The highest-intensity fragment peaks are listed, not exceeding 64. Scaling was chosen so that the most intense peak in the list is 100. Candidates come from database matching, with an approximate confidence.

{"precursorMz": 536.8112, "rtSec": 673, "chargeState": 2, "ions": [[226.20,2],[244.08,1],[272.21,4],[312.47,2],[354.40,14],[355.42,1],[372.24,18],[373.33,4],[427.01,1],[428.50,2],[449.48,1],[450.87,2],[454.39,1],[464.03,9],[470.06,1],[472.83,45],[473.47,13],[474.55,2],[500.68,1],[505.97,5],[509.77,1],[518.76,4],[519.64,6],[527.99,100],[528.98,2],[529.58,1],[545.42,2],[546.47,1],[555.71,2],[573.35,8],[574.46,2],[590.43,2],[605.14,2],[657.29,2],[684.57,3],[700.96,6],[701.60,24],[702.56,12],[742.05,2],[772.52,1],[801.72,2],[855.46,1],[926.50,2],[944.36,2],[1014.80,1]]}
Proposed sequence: QATARTVTPK
Match probability: 80%
Competing matches: KLEEQARAK [5%]
Peak annotations, assuming the first: 701.60 -> y(6); 472.83 -> y(9)^2; 372.24 -> b(4); 226.20 -> y(2)-H2O; 684.57 -> y(6)-NH3; 354.40 -> b(4)-H2O; 464.03 -> b(9)^2 or y(9)-H2O^2; 527.99 -> p-H2O^2; 355.42 -> b(4)-H2O 13C; 373.33 -> b(4) 13C; 702.56 -> y(6) 13C

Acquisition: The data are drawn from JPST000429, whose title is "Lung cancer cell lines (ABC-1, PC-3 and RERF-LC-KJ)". The sample derives from Homo sapiens. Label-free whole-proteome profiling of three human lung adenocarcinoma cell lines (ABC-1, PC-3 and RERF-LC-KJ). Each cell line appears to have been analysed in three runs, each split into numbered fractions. Recorded for this sample: strain: RERF-LC-KJ; material: cells; health: lung adenocarcinoma. Enzyme used for proteolysis: trypsin. Fragmentation: CID; instrument: LTQ Orbitrap. Fragments were measured at unit resolution, so match them within 0.5 m/z.